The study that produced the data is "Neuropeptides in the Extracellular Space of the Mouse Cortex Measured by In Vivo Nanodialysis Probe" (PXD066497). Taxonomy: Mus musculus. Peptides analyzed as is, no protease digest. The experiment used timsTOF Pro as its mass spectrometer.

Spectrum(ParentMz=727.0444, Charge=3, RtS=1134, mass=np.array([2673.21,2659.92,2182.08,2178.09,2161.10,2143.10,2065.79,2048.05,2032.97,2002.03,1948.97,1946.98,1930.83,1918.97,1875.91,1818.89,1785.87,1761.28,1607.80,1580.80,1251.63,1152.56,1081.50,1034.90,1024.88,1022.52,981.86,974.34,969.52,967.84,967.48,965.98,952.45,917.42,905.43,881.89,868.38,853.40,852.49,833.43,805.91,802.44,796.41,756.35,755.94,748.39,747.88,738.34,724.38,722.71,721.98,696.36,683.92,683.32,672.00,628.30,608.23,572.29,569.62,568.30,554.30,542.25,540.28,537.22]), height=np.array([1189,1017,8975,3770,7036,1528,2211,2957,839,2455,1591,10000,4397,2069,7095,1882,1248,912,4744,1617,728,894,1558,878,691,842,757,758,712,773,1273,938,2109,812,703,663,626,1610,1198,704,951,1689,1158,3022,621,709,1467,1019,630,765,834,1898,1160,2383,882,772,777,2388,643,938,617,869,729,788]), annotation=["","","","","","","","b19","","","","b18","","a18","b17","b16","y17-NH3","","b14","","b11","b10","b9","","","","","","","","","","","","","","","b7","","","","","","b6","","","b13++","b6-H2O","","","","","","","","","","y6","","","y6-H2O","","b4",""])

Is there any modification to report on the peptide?
No, none.

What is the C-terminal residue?
That is leucine or isoleucine (L/I).

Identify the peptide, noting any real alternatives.
TKFYTDPVEAVKDIPNGATL
Confidence in the match: 99%

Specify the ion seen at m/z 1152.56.
The peak at m/z 1152.56 comes from b10, that is, the first 10 residues (TKFYTDPVEA), charge 1+.